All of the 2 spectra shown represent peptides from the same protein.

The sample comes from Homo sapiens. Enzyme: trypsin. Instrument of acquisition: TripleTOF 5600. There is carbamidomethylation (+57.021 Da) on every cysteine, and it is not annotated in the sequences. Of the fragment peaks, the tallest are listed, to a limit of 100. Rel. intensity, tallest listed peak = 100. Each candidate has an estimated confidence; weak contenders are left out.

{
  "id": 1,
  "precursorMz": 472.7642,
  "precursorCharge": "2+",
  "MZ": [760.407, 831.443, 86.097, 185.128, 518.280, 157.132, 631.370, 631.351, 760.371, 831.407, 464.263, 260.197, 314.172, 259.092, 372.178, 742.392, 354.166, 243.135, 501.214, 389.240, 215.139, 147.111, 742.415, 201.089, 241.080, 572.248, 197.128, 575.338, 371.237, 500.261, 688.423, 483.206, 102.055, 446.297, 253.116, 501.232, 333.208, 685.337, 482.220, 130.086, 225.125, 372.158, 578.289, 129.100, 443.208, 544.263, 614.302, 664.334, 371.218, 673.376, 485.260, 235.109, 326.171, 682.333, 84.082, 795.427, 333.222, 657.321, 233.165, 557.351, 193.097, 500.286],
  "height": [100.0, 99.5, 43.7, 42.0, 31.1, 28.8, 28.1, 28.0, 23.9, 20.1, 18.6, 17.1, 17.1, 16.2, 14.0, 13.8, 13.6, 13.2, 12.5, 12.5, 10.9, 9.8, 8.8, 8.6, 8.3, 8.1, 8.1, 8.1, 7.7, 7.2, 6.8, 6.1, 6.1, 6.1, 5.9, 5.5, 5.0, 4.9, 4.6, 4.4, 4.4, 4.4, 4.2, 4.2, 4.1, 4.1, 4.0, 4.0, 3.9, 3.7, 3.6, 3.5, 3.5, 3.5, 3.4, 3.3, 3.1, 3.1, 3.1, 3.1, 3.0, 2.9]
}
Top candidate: LAEIEEIK
Assignment confidence: 0.99
Fragment matches: 84.082 immonium K-NH3, 86.097 immonium L/I, 102.055 immonium E, 130.086 y1-NH3, 147.111 y1, 157.132 a2, 185.128 b2, 201.089 internal AE, 215.139 internal EI-CO, 241.080 internal EE-H2O, 243.135 internal EI, 259.092 internal EE, 260.197 y2, 314.172 b3, 354.166 internal EIE-H2O, 372.178 internal EIE, 389.240 y3, 464.263 p-NH3++, 485.260 internal IEEI, 518.280 y4, 631.370 y5, 685.337 b6, 742.392 y6-H2O, 760.407 y6, 831.443 y7

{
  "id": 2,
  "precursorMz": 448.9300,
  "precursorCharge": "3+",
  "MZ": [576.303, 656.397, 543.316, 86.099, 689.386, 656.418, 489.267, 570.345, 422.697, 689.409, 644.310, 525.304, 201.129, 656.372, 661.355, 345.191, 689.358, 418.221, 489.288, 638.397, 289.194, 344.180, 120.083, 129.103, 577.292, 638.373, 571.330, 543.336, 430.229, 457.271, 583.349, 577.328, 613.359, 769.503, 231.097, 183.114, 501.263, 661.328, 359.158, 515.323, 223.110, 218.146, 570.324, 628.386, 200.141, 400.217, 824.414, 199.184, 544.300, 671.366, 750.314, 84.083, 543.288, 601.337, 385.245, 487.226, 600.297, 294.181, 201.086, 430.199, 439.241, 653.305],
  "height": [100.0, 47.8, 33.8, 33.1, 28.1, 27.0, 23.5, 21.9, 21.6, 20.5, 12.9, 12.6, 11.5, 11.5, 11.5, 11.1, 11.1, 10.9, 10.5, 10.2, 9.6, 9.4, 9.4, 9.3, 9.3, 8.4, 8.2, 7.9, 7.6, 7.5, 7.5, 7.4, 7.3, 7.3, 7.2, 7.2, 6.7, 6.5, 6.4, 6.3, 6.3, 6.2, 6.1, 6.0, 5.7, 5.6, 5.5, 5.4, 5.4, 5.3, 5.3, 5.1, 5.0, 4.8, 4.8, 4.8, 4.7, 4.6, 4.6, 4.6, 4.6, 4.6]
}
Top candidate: AKTELLLSAEAAK
Assignment confidence: 0.99
Fragment matches: 86.099 immonium L/I, 129.103 y1-H2O, 183.114 b2-NH3, 200.141 b2, 201.086 internal AE, 218.146 y2, 231.097 internal TE, 344.180 internal TEL, 345.191 y7++, 359.158 internal SAEA, 385.245 b7++, 400.217 y4-H2O, 430.229 b4, 489.267 y5, 525.304 b5-H2O, 543.316 b5, 576.303 y6, 638.397 b6-H2O, 656.397 b6, 671.366 y7-H2O, 689.386 y7

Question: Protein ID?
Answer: Early endosome antigen 1 (EEA1, Q15075).

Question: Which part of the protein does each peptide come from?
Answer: AKTELLLSAEAAK (646-658), LAEIEEIK (1126-1133).

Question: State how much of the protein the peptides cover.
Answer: covered=21; length=1411 residues; coverage=1%